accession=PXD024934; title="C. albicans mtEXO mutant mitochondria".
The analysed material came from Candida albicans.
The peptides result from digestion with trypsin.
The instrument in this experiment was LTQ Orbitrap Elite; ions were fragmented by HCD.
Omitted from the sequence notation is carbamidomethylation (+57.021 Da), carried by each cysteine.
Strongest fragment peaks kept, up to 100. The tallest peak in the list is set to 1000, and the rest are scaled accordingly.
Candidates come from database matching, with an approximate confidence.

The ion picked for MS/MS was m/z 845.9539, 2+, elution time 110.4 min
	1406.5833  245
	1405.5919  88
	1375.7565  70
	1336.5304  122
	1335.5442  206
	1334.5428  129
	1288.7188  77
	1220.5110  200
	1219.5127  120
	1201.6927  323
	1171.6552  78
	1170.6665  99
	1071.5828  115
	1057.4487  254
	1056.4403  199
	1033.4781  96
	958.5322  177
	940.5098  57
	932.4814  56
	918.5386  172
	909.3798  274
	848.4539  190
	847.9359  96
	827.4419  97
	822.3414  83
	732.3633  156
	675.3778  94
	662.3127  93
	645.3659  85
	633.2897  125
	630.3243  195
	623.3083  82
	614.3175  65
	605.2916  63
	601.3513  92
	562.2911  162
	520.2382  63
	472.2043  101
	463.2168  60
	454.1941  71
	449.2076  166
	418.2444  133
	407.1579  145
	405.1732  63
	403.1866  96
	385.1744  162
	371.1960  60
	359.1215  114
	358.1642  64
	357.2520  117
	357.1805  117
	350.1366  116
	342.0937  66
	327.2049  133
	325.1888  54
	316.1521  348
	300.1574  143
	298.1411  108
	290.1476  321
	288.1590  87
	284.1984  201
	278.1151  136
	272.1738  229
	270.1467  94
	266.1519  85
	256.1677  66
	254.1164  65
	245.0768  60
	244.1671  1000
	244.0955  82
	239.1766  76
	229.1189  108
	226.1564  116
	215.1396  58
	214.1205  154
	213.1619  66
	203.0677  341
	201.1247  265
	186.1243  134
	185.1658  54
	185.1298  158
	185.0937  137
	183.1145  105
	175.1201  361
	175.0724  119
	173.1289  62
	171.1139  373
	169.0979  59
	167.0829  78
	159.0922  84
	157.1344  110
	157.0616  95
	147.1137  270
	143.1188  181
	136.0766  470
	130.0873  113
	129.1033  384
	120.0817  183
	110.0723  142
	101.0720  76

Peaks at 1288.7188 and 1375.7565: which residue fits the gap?
Between the peaks lies a gap of 87.0377, matching serine (S), for which the residue mass is 87.0320.

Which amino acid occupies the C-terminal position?
K, that is, lysine.

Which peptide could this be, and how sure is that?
{"SDLSSPSVGYEVLIPK": "99%"}

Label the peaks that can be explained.
* 129.10 = y1-H2O+
* 130.09 = y1-NH3+
* 136.08 = imm(Y)
* 147.11 = y1+
* 175.07 = a2+
* 203.07 = b2+
* 226.16 = y2-H2O+
* 244.17 = y2+
* 288.16 = a3+
* 298.14 = b3-H2O+
* 316.15 = b3+
* 350.14 = int GYE
* 357.25 = y3+
* 371.20 = int SPSV
* 385.17 = b4-H2O+
* 403.19 = b4+
* 449.21 = int VGYE
* 472.20 = b5-H2O+
* 601.35 = y11++
* 633.29 = int PSVGYE
* 918.54 = y8+
* 1201.69 = y11+
* 1288.72 = y12+
* 1375.76 = y13+
Another precursor seems to contribute: VAIADYFSCGSLDDR (2+), giving b2+ 171.11, y1+ 175.12, b3+ 284.20, y2+ 290.15, y3+ 405.17, y5+ 605.29, y6+ 662.31, y7+ 822.34, y8+ 909.38, y10+ 1219.51, y11+ 1334.54